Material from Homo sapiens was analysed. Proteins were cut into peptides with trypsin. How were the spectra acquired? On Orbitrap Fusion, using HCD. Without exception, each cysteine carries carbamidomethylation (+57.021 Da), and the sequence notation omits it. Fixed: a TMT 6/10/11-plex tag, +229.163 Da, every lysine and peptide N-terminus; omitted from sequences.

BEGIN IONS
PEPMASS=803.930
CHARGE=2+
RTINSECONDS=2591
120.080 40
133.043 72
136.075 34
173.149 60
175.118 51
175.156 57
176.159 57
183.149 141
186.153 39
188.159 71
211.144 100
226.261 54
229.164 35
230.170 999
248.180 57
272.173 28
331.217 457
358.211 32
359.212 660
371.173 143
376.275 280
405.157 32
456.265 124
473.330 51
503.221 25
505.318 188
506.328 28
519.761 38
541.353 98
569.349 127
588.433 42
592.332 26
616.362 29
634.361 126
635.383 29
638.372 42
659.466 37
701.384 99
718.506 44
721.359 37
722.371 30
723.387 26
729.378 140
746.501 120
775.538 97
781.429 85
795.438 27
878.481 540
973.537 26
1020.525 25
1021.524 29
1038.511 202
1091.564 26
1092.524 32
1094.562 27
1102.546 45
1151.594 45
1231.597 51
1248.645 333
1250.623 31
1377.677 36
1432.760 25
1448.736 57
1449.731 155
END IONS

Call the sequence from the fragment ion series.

The neutral mass of the precursor (m/z 803.930, 2+) is 1605.845 Da.

y fragments, read from the C-terminus, starting with one water and one proton (19.018):
y1 376.275: +357.257 = K(+229.16)
y2 505.318: +129.043 = E
y3 634.361: +129.043 = E
y4 781.429: +147.068 = F
y5 878.481: +97.052 = P
y6 1038.511: +160.030 = C(+57.02)
y7 1151.594: +113.083 = L/I
y8 1248.645: +97.051 = P
MH+ minus the last y ion: 358.21 = E with the terminal +229.16

Here is the b series, read from the N-terminus and starting from a proton (1.007):
b1 359.212: +358.205 = E with the terminal +229.16
b2 456.265: +97.053 = P
b3 569.349: +113.084 = L/I
b4 729.378: +160.029 = C(+57.02)
b(n) 1102.546: +373.168 = an open gap
b(n) 1231.597: +129.051 = E
Delta (MH+ - H2O - last b): 357.25 = K(+229.16)

So the match is EPICPFEEK, and its mass works out to 1605.848 Da. The mass differences alone cannot distinguish L from I.

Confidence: 99%
Explained peaks: tag ion at 230.170, b_1 at 359.212, y_5 at 878.481, a_1 at 331.217, y_8 at 1248.645, y_1 at 376.275, y_6 at 1038.511, y_2 at 505.318, internal PIC at 371.173, internal PI-CO at 183.149, b_4 at 729.378, b_3 at 569.349, y_3 at 634.361, b_2 at 456.265, internal PI at 211.144, a_4 at 701.384, a_3 at 541.353, y_4 at 781.429, C(cam) immonium at 133.043, b_8 at 1231.597, y_7 at 1151.594, b_7 at 1102.546, F immonium at 120.080, y_6 2+ at 519.761, internal CPF at 405.157